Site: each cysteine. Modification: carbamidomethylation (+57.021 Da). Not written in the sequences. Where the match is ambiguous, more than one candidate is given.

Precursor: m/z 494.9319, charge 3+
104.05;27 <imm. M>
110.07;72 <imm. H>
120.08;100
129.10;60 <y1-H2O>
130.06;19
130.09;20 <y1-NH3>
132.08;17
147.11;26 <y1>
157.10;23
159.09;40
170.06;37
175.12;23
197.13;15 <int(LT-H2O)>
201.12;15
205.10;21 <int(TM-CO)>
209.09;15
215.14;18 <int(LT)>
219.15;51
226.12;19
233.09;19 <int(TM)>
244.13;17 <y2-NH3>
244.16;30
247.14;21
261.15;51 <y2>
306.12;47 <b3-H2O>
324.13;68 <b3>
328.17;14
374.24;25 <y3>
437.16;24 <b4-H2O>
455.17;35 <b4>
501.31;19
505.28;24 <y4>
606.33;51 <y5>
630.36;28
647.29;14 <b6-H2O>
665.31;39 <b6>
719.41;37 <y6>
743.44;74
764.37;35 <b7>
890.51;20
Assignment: EGHMPLVLTMINK
Estimated confidence: 0.99
PTMs: none
Chemical formula: C65H111N17O18S2
Theoretical neutral mass: 1481.7734 Da
Error: +0.3 ppm
Intensity explained: 57%
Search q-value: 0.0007

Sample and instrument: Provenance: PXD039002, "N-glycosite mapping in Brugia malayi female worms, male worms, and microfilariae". The sample analysed here came from Brugia malayi. Recorded for this sample: material: microfilariae; time: microfilariae; treatment: PNGase F deglycosylation in 18O water; extract: total tryptic peptides (no enrichment). The digest was prepared with trypsin. Fragment spectra were generated by HCD and measured on Q Exactive.